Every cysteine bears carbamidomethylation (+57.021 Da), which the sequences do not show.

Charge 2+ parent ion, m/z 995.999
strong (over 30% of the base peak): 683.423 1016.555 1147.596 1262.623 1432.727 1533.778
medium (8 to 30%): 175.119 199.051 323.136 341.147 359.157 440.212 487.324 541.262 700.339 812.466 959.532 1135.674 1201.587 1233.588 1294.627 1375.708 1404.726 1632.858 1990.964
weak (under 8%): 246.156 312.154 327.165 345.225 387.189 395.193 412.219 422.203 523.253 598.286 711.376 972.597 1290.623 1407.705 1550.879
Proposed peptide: EGATVTGLDMGFEPLQVAR
Confidence: almost certain
Chemical formula: C86H139N23O29S | Calculated monoisotopic mass: 1989.9830 Da | Cleavages seen: 13 of 18 | Protein: Ubiquinone biosynthesis O-methyltransferase (ubiG, A0A7H8UG17) | Residues the ladder does not order: E1-T4, P14-Q16
What each peak is: {"1533.778": "y14", "1262.623": "y11", "1432.727": "y13", "1016.555": "y9", "683.423": "y6", "1147.596": "y10", "1375.708": "y12", "341.147": "b4-H2O", "812.466": "y7", "440.212": "b5-H2O", "959.532": "y8", "175.119": "y1", "1632.858": "y15", "541.262": "b6-H2O", "359.157": "b4", "246.156": "y2", "345.225": "y3", "387.189": "TGLD internal", "598.286": "b7-H2O"}

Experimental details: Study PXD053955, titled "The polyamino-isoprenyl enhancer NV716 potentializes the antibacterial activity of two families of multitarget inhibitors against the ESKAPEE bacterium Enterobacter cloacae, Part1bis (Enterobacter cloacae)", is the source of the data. The sample is from Enterobacter cloacae. Recorded for this sample: strain: ATCC 23355; material: cell lysate; extract: streptavidin enrichment of click-labelled proteins. The digestion used trypsin. Measured on Q Exactive Plus. Processing: isotope clusters collapsed and converted to charge 1; other peaks left as measured.